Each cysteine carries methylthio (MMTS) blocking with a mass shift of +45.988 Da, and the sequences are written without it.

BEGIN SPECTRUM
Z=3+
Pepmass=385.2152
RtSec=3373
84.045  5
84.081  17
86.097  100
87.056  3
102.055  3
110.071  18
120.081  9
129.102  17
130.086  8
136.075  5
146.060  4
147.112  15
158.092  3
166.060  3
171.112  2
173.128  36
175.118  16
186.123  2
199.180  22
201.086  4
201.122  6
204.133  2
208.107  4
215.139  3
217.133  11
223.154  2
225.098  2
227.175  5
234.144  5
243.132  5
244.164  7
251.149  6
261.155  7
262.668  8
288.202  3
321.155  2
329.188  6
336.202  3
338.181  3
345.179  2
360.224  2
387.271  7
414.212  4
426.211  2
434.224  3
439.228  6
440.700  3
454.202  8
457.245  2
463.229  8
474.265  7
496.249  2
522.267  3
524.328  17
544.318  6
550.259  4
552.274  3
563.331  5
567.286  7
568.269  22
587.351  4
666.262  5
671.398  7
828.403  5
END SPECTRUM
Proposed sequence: HSTGALINVGGK
Posterior probability: 99%
Modified residues: none
Theoretical neutral mass: 1152.6251 Da
Cleavages seen: 8 of 11
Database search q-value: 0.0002
Protein match: 5-oxoprolinase (OXP1, P28273)
Organism: Saccharomyces cerevisiae
Fragment annotation:
147.112  y_1
204.133  y_2
261.155  y_3
360.224  y_4
474.265  y_5
587.351  y_6
225.098  b_2
454.202  b_5
567.286  b_6
129.102  y_1-H2O
130.086  y_1-NH3
186.123  y_2-H2O
426.211  a_5
84.081  imm(K-NH3)
86.097  imm(L/I)
87.056  imm(N)
110.071  imm(H)

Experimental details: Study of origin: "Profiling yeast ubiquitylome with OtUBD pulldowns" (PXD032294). The material is from Saccharomyces cerevisiae. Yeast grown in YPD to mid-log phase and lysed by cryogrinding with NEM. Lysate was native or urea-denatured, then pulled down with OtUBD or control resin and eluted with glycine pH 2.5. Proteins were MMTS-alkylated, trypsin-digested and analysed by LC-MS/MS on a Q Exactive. Recorded for this sample: material: whole cell lysate, affinity pulldown eluate; medium: YPD; time: mid-exponential phase. The protein sample was treated with trypsin for digestion. The data come from Q Exactive.